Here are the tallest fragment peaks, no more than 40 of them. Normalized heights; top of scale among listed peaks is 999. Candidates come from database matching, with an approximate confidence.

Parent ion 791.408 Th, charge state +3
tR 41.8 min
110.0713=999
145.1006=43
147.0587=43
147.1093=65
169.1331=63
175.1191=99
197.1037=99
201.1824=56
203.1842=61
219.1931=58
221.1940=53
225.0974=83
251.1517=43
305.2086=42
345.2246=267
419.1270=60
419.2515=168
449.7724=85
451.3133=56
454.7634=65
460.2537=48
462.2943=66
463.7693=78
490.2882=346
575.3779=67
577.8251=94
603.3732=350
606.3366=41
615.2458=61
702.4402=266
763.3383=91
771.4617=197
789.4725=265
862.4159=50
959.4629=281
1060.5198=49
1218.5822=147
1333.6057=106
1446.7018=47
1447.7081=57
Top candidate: [iTRAQ8plex]-NALVSHLDGTTPVC[Propionamide]EDIGR
P(correct): 75%
Competing matches: nothing close
Observed mass: 2371.202 Da
What each peak is:
* 175.1191 = y1
* 345.2246 = y3
* 460.2537 = y4
* 763.3383 = y6
* 862.4159 = y7
* 959.4629 = y8
* 1060.5198 = y9
* 1218.5822 = y11
* 1333.6057 = y12
* 1446.7018 = y13
* 419.2515 = b1
* 490.2882 = b2
* 603.3732 = b3
* 702.4402 = b4
* 789.4725 = b5
* 463.7693 = b6²⁺
* 577.8251 = b8²⁺
* 606.3366 = b9²⁺
* 771.4617 = b5-H2O
* 454.7634 = b6-H2O²⁺
* 462.2943 = a2
* 575.3779 = a3
* 197.1037 = internal SH-CO
* 225.0974 = internal SH
* 251.1517 = internal HL
* 615.2458 = internal PVC[Propionamide]ED
* 110.0713 = immonium H
* 1447.7081 = y13 13C

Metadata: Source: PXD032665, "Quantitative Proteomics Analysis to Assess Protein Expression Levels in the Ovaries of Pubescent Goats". The sample was obtained from Capra hircus. Recorded for this sample: strain: Anhui white goat; material: ovary; itraq mix: prepubertal and pubertal ovaries. The peptides come from proteins digested with trypsin. These spectra were measured on Q Exactive HF.